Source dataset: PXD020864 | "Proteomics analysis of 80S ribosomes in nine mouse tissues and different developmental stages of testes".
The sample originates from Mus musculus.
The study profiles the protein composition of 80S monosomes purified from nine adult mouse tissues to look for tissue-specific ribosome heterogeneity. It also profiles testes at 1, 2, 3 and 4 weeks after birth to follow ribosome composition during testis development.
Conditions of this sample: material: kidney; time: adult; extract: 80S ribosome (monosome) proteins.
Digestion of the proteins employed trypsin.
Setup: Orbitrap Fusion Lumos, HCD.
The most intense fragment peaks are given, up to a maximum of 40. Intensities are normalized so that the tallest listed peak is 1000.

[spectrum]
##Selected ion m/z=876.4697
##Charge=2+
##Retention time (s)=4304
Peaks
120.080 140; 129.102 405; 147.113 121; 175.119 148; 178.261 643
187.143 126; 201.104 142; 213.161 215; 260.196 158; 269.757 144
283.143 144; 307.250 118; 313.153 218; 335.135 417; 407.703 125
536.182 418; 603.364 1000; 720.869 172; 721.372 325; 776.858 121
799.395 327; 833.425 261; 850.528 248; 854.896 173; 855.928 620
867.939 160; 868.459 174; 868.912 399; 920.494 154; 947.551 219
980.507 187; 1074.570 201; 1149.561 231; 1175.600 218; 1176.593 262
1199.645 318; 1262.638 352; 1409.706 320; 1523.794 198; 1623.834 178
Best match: KTIFSTLENDPLFAR
Est. probability: 99%
Formula: C80H126N20O24
Monoisotopic mass: 1750.9254 Da
Precursor mass error: -0.3 ppm
Explained intensity: 31%
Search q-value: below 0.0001
Species: Mus musculus
Order taken from the database: T2-I3, L7-E8, N9-D10, P11-A14
Fragment annotation:
603.364	y5+
1262.638	y11+
1409.706	y12+
1176.593	y10+ 13C
1149.561	b10+
1175.600	y10+
1074.570	y9+
1623.834	y14+
920.494	b8+
175.119	y1+
120.080	immonium F